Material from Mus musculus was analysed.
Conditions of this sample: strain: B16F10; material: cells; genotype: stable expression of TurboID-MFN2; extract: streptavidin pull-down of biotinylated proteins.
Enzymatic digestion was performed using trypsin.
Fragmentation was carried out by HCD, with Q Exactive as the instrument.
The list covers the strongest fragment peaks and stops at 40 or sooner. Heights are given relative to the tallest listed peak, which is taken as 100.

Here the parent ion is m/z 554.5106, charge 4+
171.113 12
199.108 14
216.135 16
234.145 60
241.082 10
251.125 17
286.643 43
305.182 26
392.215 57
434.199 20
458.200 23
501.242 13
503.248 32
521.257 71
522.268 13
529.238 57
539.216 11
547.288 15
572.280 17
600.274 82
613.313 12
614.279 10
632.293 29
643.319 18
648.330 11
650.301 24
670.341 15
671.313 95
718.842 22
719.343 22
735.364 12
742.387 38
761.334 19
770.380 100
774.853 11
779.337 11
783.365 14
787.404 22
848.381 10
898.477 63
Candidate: ADRDAAAVKPTENN(-17.03)EEESASK [0.70]; or ADRDAAAVKPTEN(-17.03)NEEESASK [0.15]
Protein: Eukaryotic translation initiation factor 5B (Eif5b, Q05D44)
Position in protein: 74-94
Neutral mass: 2214.013 Da
Assignments under the best match:
234.15  y2
305.18  y3
392.22  y4
521.26  y5
650.30  y6
779.34  y7
458.20  b4
529.24  b5
600.27  b6
671.31  b7
770.38  b8
898.48  b9
613.31  b12++
670.34  b13++
718.84  b14++
783.37  b15++
216.14  y2-H2O
503.25  y5-H2O
632.29  y6-H2O
761.33  y7-H2O
774.85  b15-NH3++
501.24  a5
572.28  a6
643.32  a7
742.39  a8
171.11  AV internal
199.11  PT internal
719.34  b14++ isotope